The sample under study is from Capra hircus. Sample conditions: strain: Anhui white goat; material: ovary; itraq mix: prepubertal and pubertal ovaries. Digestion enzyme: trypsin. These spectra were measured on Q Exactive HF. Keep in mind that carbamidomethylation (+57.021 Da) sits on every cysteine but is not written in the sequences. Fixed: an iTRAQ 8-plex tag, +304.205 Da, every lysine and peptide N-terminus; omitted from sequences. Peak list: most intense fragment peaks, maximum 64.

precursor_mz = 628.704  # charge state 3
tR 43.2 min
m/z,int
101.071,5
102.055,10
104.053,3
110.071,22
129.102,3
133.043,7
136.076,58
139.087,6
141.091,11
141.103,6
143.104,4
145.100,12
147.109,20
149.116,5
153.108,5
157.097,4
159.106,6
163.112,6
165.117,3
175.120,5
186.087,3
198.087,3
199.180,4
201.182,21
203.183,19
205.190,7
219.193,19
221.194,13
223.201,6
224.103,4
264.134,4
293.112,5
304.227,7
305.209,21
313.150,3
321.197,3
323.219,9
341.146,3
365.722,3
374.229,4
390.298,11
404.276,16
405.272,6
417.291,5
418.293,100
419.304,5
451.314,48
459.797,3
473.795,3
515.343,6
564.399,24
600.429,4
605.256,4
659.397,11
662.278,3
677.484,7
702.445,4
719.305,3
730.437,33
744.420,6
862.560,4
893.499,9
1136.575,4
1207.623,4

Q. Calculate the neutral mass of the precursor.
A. 1883.090 Da, from (m/z − 1.00728) × 3.

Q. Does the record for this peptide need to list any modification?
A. No, nothing to report.

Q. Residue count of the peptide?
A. 13 residues in total.

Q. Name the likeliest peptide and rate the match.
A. LPSGAYEGGALIK (0.99)

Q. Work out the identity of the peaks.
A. 102.055 (E immonium), 136.076 (Y immonium), 186.087 (internal-GGA), 293.112 (internal-YE), 305.209 (cleaved tag), 313.150 (internal-PSGA), 390.298 (a1+), 418.293 (b1+), 451.314 (y1+), 515.343 (b2+), 564.399 (y2+), 605.256 (internal-PSGAYE), 659.397 (b4+), 677.484 (y3+), 702.445 (a5+), 730.437 (b5+), 862.560 (y6+), 893.499 (b6+), 1136.575 (b9+), 1207.623 (b10+)

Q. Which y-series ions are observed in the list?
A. y1, y2, y3 and y6.

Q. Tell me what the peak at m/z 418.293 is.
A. The peak at m/z 418.293 comes from b1+, that is, the first residue (L), charge 1+.

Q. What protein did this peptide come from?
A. DNA helicase (A0A8C2RSQ7), residues 1104 to 1116 (other genes whose proteins hold it: 4).